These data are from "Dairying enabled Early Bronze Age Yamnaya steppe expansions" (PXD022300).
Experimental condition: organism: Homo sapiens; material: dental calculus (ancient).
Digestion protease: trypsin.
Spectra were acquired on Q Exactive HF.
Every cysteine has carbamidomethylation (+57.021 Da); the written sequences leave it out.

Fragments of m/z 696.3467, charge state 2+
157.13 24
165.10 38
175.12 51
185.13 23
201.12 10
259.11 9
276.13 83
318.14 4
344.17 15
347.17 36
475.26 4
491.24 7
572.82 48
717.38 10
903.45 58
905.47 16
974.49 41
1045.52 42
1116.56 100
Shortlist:
1. FQAAAGQ[Deamidated]LEQTAR (0.95)
Chemical formula: C59H94N18O21; Calculated monoisotopic mass: 1390.6841 Da; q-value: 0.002
Peak labels:
| m/z | ion |
|---|---|
| 175.12 | y1 |
| 475.26 | y4 |
| 717.38 | y6 |
| 903.45 | y8 |
| 974.49 | y9 |
| 1045.52 | y10 |
| 1116.56 | y11 |
| 276.13 | b2 |
| 347.17 | b3 |
| 259.11 | b2-17 |